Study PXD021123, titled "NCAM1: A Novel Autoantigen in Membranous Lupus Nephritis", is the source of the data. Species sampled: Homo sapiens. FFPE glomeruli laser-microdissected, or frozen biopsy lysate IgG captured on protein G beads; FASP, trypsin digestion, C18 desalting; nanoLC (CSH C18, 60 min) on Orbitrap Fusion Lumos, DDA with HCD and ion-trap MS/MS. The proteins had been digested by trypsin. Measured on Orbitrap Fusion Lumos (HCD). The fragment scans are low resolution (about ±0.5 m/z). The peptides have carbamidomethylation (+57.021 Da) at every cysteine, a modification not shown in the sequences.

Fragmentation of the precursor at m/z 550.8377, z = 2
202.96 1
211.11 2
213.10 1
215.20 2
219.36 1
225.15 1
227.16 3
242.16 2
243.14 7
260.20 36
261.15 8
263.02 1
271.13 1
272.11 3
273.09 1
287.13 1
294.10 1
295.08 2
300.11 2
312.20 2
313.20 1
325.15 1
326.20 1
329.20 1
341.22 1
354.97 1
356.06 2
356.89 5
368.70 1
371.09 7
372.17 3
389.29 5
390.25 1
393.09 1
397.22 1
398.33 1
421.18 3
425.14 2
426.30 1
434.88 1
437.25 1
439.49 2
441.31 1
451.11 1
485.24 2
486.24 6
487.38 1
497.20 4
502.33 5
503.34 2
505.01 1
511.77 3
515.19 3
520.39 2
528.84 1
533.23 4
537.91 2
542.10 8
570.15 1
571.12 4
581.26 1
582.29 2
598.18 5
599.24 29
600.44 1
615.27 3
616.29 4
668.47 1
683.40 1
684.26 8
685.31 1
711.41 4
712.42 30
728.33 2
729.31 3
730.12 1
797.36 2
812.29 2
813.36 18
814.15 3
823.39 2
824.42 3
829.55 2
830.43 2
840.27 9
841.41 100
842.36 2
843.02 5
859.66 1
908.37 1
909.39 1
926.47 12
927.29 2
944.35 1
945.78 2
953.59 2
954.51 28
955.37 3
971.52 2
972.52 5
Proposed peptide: IKDKNEILK
Probability correct: 0.75
Other candidates: none of these 0.25
What each peak is:
y2: 260.20
y4: 502.33
y4+i: 503.34
b5-17: 582.29
b5: 599.24
b5+i: 600.44
y5: 616.29
a7: 813.36
b7-17: 824.42
b7: 841.41
a8: 926.47
b8: 954.51
b8+i: 955.37